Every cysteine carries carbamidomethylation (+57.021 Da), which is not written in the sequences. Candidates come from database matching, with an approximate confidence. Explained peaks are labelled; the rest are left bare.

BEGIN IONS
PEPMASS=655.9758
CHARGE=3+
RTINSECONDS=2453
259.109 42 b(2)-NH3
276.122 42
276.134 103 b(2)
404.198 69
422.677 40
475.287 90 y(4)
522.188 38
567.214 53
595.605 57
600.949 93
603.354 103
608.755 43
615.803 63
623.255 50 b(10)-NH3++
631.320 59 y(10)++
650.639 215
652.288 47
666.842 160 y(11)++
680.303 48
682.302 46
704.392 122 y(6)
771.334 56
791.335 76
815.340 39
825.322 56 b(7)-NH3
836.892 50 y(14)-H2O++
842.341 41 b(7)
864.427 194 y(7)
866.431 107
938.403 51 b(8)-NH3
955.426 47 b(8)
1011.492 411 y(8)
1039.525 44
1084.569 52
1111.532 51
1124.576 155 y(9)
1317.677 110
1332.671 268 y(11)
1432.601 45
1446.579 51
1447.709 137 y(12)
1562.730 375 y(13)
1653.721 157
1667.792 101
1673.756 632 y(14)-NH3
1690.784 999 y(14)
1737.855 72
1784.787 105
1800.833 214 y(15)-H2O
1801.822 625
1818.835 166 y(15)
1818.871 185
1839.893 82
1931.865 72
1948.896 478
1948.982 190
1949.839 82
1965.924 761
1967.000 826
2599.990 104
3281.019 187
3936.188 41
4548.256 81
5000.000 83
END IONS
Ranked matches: {"FQQDDAHIFCTQSQIK": 0.99}
Modified residues: only the fixed ones; Molecular formula: C85H128N24O28S; Theoretical neutral mass: 1964.9051 Da; Precursor mass error: +0.3 ppm; Share of listed intensity explained: 43%; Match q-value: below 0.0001; Neutral mass: 1964.906 Da; Order not fixed by the main ion series: T11-Q12, S13-K16

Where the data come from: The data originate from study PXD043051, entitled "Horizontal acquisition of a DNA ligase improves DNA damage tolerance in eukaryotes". The sample is from Adineta vaga. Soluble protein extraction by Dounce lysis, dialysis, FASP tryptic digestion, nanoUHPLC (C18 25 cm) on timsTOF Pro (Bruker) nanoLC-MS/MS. Conditions of this sample: material: whole animal soluble protein extract. Enzymatic digestion was performed using trypsin. Acquired on timsTOF Pro.